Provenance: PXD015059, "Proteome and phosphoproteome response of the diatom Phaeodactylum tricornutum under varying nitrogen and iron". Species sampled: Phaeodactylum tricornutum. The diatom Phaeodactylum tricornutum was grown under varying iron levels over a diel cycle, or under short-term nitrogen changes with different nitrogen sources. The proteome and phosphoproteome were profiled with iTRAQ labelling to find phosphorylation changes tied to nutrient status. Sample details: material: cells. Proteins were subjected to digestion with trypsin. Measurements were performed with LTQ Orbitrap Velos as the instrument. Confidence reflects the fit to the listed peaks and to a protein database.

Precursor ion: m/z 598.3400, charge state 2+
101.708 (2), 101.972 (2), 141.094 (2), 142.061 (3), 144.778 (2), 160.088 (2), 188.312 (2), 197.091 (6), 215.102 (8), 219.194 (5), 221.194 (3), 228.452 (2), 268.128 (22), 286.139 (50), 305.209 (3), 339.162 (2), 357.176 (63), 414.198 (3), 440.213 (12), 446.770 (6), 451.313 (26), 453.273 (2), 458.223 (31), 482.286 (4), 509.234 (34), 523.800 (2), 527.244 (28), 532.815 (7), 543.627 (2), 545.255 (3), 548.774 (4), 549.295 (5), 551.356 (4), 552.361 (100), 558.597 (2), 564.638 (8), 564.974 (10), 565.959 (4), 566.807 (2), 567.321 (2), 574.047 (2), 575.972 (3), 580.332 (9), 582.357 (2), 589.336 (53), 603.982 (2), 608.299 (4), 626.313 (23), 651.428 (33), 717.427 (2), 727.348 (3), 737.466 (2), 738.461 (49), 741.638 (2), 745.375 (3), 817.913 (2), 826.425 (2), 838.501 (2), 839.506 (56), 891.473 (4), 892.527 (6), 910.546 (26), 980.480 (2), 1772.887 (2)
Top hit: (+42.01)-ATAATSVTK(+304.21)
Posterior probability: 0.99
Formula: C44[13C]7H90N13[15N]O18
Calculated monoisotopic mass: 1194.6763 Da
Precursor mass error: -9.0 ppm
Cleavages seen: 7 of 8
Protein: Uncharacterized protein (PTTT1_LOCUS11095, A0A8J9X4F2)
Protein positions: 2-10
Organism: Phaeodactylum tricornutum
Neutral mass: 1194.665 Da
Annotation:
101.708 2 none
101.972 2 none
141.094 2 none
142.061 3 none
144.778 2 none
160.088 2 none
188.312 2 none
197.091 6 b2-H2O
215.102 8 b2
219.194 5 none
221.194 3 none
228.452 2 none
268.128 22 b3-H2O
286.139 50 b3
305.209 3 whole tag
339.162 2 b4-H2O
357.176 63 b4
414.198 3 none
440.213 12 b5-H2O
446.770 6 y6-H2O++
451.313 26 y1
453.273 2 none
458.223 31 b5
482.286 4 y7-H2O++
509.234 34 none
523.800 2 none
527.244 28 b6-H2O
532.815 7 y8-H2O++
543.627 2 none
545.255 3 b6
548.774 4 none
549.295 5 none
551.356 4 none
552.361 100 y2
558.597 2 none
564.638 8 none
564.974 10 none
565.959 4 none
566.807 2 none
567.321 2 none
574.047 2 none
575.972 3 none
580.332 9 none
582.357 2 none
589.336 53 precursor-H2O++
603.982 2 none
608.299 4 none
626.313 23 b7-H2O
651.428 33 y3
717.427 2 none
727.348 3 b8-H2O
737.466 2 none
738.461 49 y4
741.638 2 none
745.375 3 b8
817.913 2 none
826.425 2 none
838.501 2 none
839.506 56 y5
891.473 4 none
892.527 6 y6-H2O
910.546 26 y6
980.480 2 none
1772.887 2 none